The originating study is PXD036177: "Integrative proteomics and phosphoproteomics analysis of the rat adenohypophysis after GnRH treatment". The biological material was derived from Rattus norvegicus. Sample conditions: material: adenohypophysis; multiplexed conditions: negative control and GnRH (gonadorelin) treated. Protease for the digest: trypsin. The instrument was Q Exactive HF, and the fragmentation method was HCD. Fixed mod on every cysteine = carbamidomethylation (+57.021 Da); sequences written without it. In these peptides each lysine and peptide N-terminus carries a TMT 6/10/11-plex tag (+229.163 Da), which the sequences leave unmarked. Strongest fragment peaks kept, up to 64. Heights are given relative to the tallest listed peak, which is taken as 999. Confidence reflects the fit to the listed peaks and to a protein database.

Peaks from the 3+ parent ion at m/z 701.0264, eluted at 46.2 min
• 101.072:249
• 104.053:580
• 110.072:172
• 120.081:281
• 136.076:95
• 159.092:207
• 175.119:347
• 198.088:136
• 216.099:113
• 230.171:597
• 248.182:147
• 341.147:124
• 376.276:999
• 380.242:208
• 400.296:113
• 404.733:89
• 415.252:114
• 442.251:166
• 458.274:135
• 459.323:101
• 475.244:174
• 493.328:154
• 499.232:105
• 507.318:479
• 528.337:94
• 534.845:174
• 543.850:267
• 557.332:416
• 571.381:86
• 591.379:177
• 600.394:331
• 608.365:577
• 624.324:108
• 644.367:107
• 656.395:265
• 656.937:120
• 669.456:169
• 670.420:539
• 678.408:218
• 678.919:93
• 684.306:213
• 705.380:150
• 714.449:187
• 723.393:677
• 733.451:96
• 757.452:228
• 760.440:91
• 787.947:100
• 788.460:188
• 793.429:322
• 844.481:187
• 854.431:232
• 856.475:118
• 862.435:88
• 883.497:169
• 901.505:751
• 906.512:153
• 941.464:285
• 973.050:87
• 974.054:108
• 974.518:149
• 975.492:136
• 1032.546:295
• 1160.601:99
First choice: PMVISSGMQSMDTMK
Probability correct: 99%
PTMs: only the fixed ones
Chemical formula: C82[13C]8H155N19[15N]2O27S4
Intensity explained: 53%
Bonds covered: 12 of 14
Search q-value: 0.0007
Neutral mass: 2100.057 Da
Fragment annotation:
• 101.072:249 (imm Q)
• 104.053:580 (imm M)
• 110.072:172 (none)
• 120.081:281 (none)
• 136.076:95 (none)
• 159.092:207 (none)
• 175.119:347 (none)
• 198.088:136 (int(QS-H2O))
• 216.099:113 (int(QS))
• 230.171:597 (whole tag)
• 248.182:147 (none)
• 341.147:124 (none)
• 376.276:999 (y1)
• 380.242:208 (none)
• 400.296:113 (none)
• 404.733:89 (none)
• 415.252:114 (none)
• 442.251:166 (none)
• 458.274:135 (none)
• 459.323:101 (none)
• 475.244:174 (none)
• 493.328:154 (none)
• 499.232:105 (none)
• 507.318:479 (y2)
• 528.337:94 (none)
• 534.845:174 (none)
• 543.850:267 (none)
• 557.332:416 (b3)
• 571.381:86 (none)
• 591.379:177 (none)
• 600.394:331 (none)
• 608.365:577 (y3)
• 624.324:108 (none)
• 644.367:107 (none)
• 656.395:265 (none)
• 656.937:120 (none)
• 669.456:169 (none)
• 670.420:539 (b4)
• 678.408:218 (none)
• 678.919:93 (none)
• 684.306:213 (none)
• 705.380:150 (y4-H2O)
• 714.449:187 (none)
• 723.393:677 (y4)
• 733.451:96 (none)
• 757.452:228 (b5)
• 760.440:91 (none)
• 787.947:100 (none)
• 788.460:188 (none)
• 793.429:322 (none)
• 844.481:187 (b6)
• 854.431:232 (y5)
• 856.475:118 (none)
• 862.435:88 (none)
• 883.497:169 (b7-H2O)
• 901.505:751 (b7)
• 906.512:153 (none)
• 941.464:285 (y6)
• 973.050:87 (none)
• 974.054:108 (none)
• 974.518:149 (none)
• 975.492:136 (none)
• 1032.546:295 (b8)
• 1160.601:99 (b9)